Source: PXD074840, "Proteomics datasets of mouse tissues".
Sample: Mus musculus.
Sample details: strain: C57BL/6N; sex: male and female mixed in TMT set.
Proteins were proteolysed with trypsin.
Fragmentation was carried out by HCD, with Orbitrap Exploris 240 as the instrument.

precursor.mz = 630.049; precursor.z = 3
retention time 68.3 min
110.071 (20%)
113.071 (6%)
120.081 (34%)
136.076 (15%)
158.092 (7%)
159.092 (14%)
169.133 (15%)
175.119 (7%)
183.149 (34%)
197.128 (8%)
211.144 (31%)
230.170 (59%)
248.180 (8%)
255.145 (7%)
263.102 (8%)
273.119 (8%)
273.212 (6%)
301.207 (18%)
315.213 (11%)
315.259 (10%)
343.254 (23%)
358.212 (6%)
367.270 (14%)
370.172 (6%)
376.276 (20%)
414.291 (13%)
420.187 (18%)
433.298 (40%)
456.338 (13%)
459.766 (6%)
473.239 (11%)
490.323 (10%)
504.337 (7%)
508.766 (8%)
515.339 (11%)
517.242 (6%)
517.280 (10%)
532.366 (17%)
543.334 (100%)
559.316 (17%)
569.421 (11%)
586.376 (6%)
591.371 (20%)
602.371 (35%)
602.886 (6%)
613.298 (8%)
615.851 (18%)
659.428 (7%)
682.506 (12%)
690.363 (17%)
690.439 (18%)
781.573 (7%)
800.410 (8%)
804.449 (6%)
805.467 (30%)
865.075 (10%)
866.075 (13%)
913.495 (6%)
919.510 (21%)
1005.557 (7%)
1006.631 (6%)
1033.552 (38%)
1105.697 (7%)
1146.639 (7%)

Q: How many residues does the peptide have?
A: Length: 13 residues.

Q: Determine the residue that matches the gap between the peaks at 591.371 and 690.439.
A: Gap 99.068: valine (V), residue mass 99.068.

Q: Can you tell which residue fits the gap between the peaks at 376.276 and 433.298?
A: The gap equals 57.022 and corresponds to glycine (G), which has a residue mass of 57.021.

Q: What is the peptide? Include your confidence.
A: {"(tmt)-IFTVDNNLLPVGK(tmt)": "secure, 99%"}

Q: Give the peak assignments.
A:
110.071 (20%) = unknown
113.071 (6%) = unknown
120.081 (34%) = immonium F
136.076 (15%) = unknown
158.092 (7%) = unknown
159.092 (14%) = unknown
169.133 (15%) = unknown
175.119 (7%) = unknown
183.149 (34%) = unknown
197.128 (8%) = unknown
211.144 (31%) = unknown
230.170 (59%) = intact tag
248.180 (8%) = unknown
255.145 (7%) = unknown
263.102 (8%) = unknown
273.119 (8%) = unknown
273.212 (6%) = unknown
301.207 (18%) = unknown
315.213 (11%) = y4^2
315.259 (10%) = a1
343.254 (23%) = b1
358.212 (6%) = unknown
367.270 (14%) = unknown
370.172 (6%) = unknown
376.276 (20%) = y1
414.291 (13%) = unknown
420.187 (18%) = unknown
433.298 (40%) = y2
456.338 (13%) = unknown
459.766 (6%) = unknown
473.239 (11%) = unknown
490.323 (10%) = b2
504.337 (7%) = unknown
508.766 (8%) = unknown
515.339 (11%) = y3-NH3
517.242 (6%) = unknown
517.280 (10%) = unknown
532.366 (17%) = y3
543.334 (100%) = unknown
559.316 (17%) = unknown
569.421 (11%) = unknown
586.376 (6%) = unknown
591.371 (20%) = b3
602.371 (35%) = unknown
602.886 (6%) = unknown
613.298 (8%) = unknown
615.851 (18%) = unknown
659.428 (7%) = unknown
682.506 (12%) = unknown
690.363 (17%) = unknown
690.439 (18%) = b4
781.573 (7%) = unknown
800.410 (8%) = unknown
804.449 (6%) = unknown
805.467 (30%) = b5
865.075 (10%) = unknown
866.075 (13%) = unknown
913.495 (6%) = unknown
919.510 (21%) = b6
1005.557 (7%) = a7
1006.631 (6%) = unknown
1033.552 (38%) = b7
1105.697 (7%) = unknown
1146.639 (7%) = b8

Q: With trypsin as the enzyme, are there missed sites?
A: No missed sites.

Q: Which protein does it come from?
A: Complement C3 (C3, P01027), residues 150 to 162.

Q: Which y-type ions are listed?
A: y1, y2, y3 and y4.

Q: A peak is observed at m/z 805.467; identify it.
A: m/z 805.467 is assigned as b5, that is, the first 5 residues (IFTVD), charge 1+.